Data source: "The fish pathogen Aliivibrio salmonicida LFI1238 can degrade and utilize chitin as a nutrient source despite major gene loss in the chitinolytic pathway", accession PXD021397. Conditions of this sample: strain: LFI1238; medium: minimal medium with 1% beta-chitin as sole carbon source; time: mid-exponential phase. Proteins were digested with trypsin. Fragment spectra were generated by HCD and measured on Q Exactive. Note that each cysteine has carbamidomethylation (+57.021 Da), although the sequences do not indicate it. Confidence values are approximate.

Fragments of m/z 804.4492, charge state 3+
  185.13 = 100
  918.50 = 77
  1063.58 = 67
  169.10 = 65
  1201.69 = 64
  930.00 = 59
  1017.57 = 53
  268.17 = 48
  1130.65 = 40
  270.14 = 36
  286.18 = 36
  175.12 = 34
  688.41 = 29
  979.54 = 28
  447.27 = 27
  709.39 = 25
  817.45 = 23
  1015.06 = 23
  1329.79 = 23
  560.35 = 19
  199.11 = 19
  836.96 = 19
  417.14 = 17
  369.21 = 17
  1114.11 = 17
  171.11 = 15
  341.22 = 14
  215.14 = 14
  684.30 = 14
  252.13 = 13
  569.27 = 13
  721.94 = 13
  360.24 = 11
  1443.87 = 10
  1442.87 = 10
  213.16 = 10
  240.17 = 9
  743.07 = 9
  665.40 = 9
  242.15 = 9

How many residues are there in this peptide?
Length: 22 residues.

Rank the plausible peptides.
AITPAVWDDLKALVTEQLSGKR
Confidence: near certain, 99%

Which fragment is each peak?
185.13 -> b2, 918.50 -> y8, 1063.58 -> y19++, 169.10 -> internal PA, 1201.69 -> y11, 930.00 -> y16++, 1017.57 -> y9, 268.17 -> b3-H2O, 1130.65 -> y10, 270.14 -> internal TPA, 286.18 -> b3, 175.12 -> y1, 688.41 -> y6, 979.54 -> y17++, 447.27 -> y4, 709.39 -> y19+++, 817.45 -> y7, 1015.06 -> y18++, 1329.79 -> y12, 560.35 -> y5, 199.11 -> internal TP, 836.96 -> y15++, 417.14 -> internal WDD, 369.21 -> internal TPAV, 1114.11 -> y20++, 171.11 -> internal AV, 215.14 -> internal IT, 684.30 -> internal PAVWDD, 252.13 -> internal TPA-H2O, 569.27 -> internal PAVWD, 721.94 -> y13++, 360.24 -> y3, 1443.87 -> y13 isotope, 1442.87 -> y13, 213.16 -> internal LV, 743.07 -> y20+++, 665.40 -> y12++, 242.15 -> internal QL